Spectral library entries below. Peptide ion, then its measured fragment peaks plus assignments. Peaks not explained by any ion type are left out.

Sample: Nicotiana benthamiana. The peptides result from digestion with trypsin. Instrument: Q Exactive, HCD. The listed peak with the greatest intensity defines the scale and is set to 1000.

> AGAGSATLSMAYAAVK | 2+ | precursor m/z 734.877
173.128, 154 [int LS-CO]
200.102, 146 [b3]
201.122, 116 [int LS]
246.180, 120 [y2]
257.123, 126 [b4]
317.217, 180 [y3]
326.144, 226 [b5-H2O]
344.155, 133 [b5]
388.253, 225 [y4]
397.182, 252 [b6-H2O]
498.229, 131 [b7-H2O]
551.318, 212 [y5]
622.358, 232 [y6]
753.394, 247 [y7]
840.425, 1000 [y8]
953.510, 560 [y9]
1054.557, 810 [y10]
1125.593, 448 [y11]
1212.623, 217 [y12]
1269.649, 197 [y13]
Probability correct: 0.99